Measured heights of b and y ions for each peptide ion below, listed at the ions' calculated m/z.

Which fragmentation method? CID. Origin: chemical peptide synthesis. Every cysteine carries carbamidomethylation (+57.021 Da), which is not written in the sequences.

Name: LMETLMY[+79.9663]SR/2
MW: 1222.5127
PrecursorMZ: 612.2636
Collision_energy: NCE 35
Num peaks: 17
245.132 14 b2
262.151 7 y2
374.174 10 b3
375.156 3 y5++
475.222 12 b4
490.201 9 y7++
505.181 43 y3
555.722 8 y8++
588.306 35 b5
636.221 100 y4
719.347 15 b6
749.305 29 y5
850.353 35 y6
962.376 11 b7
979.395 39 y7
1049.408 2 b8
1110.436 2 y8

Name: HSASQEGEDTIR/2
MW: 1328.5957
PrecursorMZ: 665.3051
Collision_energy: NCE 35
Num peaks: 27
225.098 43 b2
288.203 1 y2
296.135 7 b3
383.167 8 b4
389.251 56 y3
410.196 2 y7++
471.183 2 b9++
474.225 1 y8++
504.278 31 y4
511.226 13 b5
517.741 7 y9++
521.707 2 b10++
578.249 6 b11++
596.776 2 y11++
633.320 17 y5
640.269 35 b6
690.342 55 y6
697.290 4 b7
819.384 30 y7
826.333 10 b8
941.360 49 b9
947.443 15 y8
1034.475 66 y9
1042.407 3 b10
1105.512 100 y10
1155.491 10 b11
1192.544 69 y11

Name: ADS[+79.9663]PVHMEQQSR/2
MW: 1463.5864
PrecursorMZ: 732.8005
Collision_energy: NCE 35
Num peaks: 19
262.151 1 y2
354.070 2 b3
390.210 2 y3
458.209 30 y7++
507.743 3 y8++
518.268 9 y4
550.191 2 b5
556.269 100 y9++
639.768 33 y10++
647.311 11 y5
687.250 5 b6
697.282 4 y11++
778.351 18 y6
818.290 2 b7
915.410 23 y7
947.333 4 b8
1075.391 1 b9
1111.531 7 y9
1203.450 2 b10

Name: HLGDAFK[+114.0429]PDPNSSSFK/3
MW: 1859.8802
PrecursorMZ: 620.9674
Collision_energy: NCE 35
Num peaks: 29
251.150 8 b2
381.213 1 y3
383.690 20 y7++
423.199 8 b4
442.225 38 b7++
468.245 2 y4
489.730 87 y9++
494.236 14 b5
548.265 19 b9++
555.277 3 y5
596.791 2 b10++
610.799 16 y10++
641.304 51 b6
653.812 1 b11++
669.320 2 y6
684.333 3 y11++
697.328 1 b12++
719.852 6 y12++
740.844 1 b13++
766.373 58 y7
784.360 1 b14++
805.876 12 y14++
857.895 3 b15++
862.418 7 y15++
881.400 5 y8
883.442 46 b7
978.453 100 y9
980.495 4 b8
1095.522 6 b9

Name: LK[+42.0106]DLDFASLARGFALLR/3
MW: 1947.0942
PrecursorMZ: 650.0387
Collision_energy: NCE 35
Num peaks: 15
284.197 17 b2
314.171 1 b5++
399.224 13 b3
452.280 2 y8++
508.822 1 y9++
512.308 2 b4
552.338 7 y10++
587.856 11 y11++
627.335 4 b5
661.391 13 y12++
676.414 2 y6
718.904 15 y13++
775.446 55 y14++
832.515 100 y7
918.012 31 y16++

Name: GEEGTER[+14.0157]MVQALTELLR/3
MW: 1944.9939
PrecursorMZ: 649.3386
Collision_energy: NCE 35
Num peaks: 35
187.071 2 b2
288.203 8 y2
316.114 4 b3
387.175 2 b7++
401.287 9 y3
408.253 1 y7++
452.695 2 b8++
472.282 7 y8++
474.183 3 b5
502.229 29 b9++
521.816 5 y9++
530.330 26 y4
566.259 37 b10++
587.337 10 y10++
601.777 56 b11++
603.226 10 b6
631.377 100 y5
658.319 7 b12++
672.395 3 y11++
708.843 25 b13++
736.916 5 y12++
744.461 23 y6
773.342 13 b7
787.440 6 y13++
815.499 36 y7
829.906 18 b15++
880.472 17 y15++
886.448 16 b16++
904.383 5 b8
943.557 24 y8
944.993 15 y16++
1003.451 8 b9
1042.625 2 y9
1131.510 2 b10
1202.547 2 b11

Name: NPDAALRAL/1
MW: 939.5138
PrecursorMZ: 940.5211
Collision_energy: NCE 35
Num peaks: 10
359.240 1 y3
398.167 1 b4
469.204 3 b5
543.361 2 y5
582.288 3 b6
614.398 100 y6
729.425 36 y7
738.389 14 b7
809.426 7 b8
826.478 3 y8

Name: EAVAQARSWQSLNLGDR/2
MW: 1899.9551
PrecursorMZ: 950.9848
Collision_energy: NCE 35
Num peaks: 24
347.167 5 y3
460.251 8 y4
570.288 5 b6
574.294 14 y5
666.344 5 y11++
687.378 8 y6
701.863 5 y12++
726.389 14 b7
765.892 3 y13++
774.410 22 y7
801.411 14 y14++
813.421 8 b8
850.945 14 y15++
886.464 100 y16++
902.469 19 y8
999.501 8 b9
1088.548 22 y9
1127.559 16 b10
1175.580 49 y10
1214.591 8 b11
1327.675 16 b12
1441.718 14 b13
1554.802 8 b14
1726.851 84 b16

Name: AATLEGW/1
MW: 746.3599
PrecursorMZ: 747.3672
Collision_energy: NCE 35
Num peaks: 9
244.129 6 b3
262.119 3 y2
357.213 13 b4
391.161 20 y3
486.256 100 b5
504.245 21 y4
543.277 85 b6
605.293 40 y5
676.330 2 y6

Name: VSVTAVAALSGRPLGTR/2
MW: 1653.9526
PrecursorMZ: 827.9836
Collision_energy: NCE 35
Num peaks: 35
286.176 1 b3
333.188 6 y3
387.224 7 b4
422.243 17 y8++
446.272 2 y4
458.261 11 b5
478.785 2 y9++
514.304 7 y10++
543.325 100 y5
549.823 11 y11++
556.825 4 b12++
557.329 6 b6
599.357 12 y12++
628.366 6 b7
634.875 14 y13++
685.399 22 y14++
690.404 2 b15++
699.404 53 b8
734.933 23 y15++
756.448 17 y7
778.449 16 y16++
812.488 5 b9
843.480 11 y8
899.520 4 b10
956.541 14 b11
1027.601 17 y10
1098.638 25 y11
1112.642 89 b12
1197.706 10 y12
1209.695 4 b13
1268.743 5 y13
1322.779 9 b14
1369.791 4 y14
1379.801 5 b15
1480.848 25 b16

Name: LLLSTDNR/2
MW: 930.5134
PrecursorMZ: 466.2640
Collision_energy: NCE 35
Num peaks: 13
227.175 42 b2
289.162 8 y2
340.259 16 b3
353.180 11 y6++
404.189 5 y3
409.722 3 y7++
427.292 5 b4
505.237 10 y4
528.339 2 b5
592.269 41 y5
643.366 6 b6
705.353 100 y6
818.437 2 y7

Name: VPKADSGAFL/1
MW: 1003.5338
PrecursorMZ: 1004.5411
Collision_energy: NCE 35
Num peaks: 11
325.223 1 b3
396.261 5 b4
511.287 14 b5
598.320 7 b6
609.288 2 y6
655.341 8 b7
680.325 4 y7
726.378 49 b8
808.420 32 y8
873.446 100 b9
905.473 15 y9

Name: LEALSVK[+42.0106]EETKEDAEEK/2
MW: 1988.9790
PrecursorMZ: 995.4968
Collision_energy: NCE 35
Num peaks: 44
314.171 10 b3
405.198 4 y3
427.255 8 b4
456.755 2 b8++
476.235 28 y4
514.287 4 b5
521.277 1 b9++
571.801 3 b10++
591.262 16 y5
604.270 1 y10++
613.356 6 b6
635.848 6 b11++
689.323 7 y11++
700.369 3 b12++
720.305 23 y6
738.857 8 y12++
757.883 4 b13++
782.373 34 y13++
783.461 5 b7
793.401 5 b14++
838.915 28 y14++
848.400 22 y7
857.923 5 b15++
874.433 71 y15++
912.504 5 b8
922.444 7 b16++
938.955 8 y16++
949.447 35 y8
1041.546 9 b9
1078.490 37 y9
1142.594 8 b10
1207.532 45 y10
1270.689 6 b11
1377.638 100 y11
1399.731 22 b12
1476.706 24 y12
1514.758 47 b13
1563.738 38 y13
1585.796 11 b14
1676.823 2 y14
1714.838 27 b15
1747.860 3 y15
1843.881 6 b16
1876.902 1 y16